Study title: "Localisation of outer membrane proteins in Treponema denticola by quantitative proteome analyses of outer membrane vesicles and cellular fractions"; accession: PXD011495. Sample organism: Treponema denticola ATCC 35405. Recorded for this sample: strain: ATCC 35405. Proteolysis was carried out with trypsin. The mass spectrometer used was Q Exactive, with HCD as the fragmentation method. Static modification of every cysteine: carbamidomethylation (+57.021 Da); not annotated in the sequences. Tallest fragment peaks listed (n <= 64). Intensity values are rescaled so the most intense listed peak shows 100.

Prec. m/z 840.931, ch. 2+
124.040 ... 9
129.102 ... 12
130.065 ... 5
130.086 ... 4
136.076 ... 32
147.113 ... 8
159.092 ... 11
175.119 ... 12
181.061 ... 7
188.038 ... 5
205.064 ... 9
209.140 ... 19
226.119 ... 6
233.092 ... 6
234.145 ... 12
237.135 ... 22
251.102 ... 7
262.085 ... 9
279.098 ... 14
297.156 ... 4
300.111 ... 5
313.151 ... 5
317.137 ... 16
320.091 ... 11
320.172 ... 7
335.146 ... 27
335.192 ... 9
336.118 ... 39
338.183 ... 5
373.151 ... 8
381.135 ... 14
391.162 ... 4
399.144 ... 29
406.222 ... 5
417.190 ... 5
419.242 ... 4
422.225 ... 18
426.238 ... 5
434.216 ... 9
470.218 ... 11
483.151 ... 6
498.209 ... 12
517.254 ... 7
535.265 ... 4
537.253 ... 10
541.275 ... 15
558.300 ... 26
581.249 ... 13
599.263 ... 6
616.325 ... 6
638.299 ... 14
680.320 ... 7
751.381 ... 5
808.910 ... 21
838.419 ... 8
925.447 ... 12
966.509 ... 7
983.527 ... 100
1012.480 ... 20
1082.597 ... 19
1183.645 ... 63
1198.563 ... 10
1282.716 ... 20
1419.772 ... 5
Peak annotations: 175.12: y1 | 209.14: int. HV-CO | 226.12: int. PQ | 237.14: int. HV | 262.09: b2 | 297.16: int. PQA | 313.15: int. PTN | 320.17: int. HVT-H2O | 335.15: b3-CH4SO | 338.18: int. HVT | 381.14: b3-H2O | 399.14: b3 | 426.24: int. PTNI | 434.22: b4-CH4SO | 470.22: a4 | 498.21: b4 | 535.27: b5-CH4SO | 541.28: y5-NH3 | 558.30: y5 | 581.25: b5-H2O | 599.26: b5 | 680.32: b6-H2O | 966.51: y9-NH3 | 983.53: y9 | 1082.60: y10 | 1183.65: y11 | 1282.72: y12 | 1419.77: y13
Matches:
1. NM(ox)HVTVPTNIPQASR: 0.99
Modifications: oxidation on M2; Chemical formula: C70H117N23O23S; Intensity explained: 55%; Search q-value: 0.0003; Protein match: Flagellar filament outer layer protein FlaA, putative (TDE_1408, Q73MU9); Neutral mass: 1679.847 Da; Residues whose order the peaks leave open: N1-M2, P7-I10, P11-S14
Probably mixed in: YDGM(ox)WSSSLTDSTSK [z=2] - 147.11: y1 | 234.15: y2 | 279.10: b2 | 335.19: y3 | 336.12: b3 | 422.23: y4 | 537.25: y5 | 638.30: y6 | 751.38: y7 | 838.42: y8 | 925.45: y9 | 1012.48: y10 | 1198.56: y11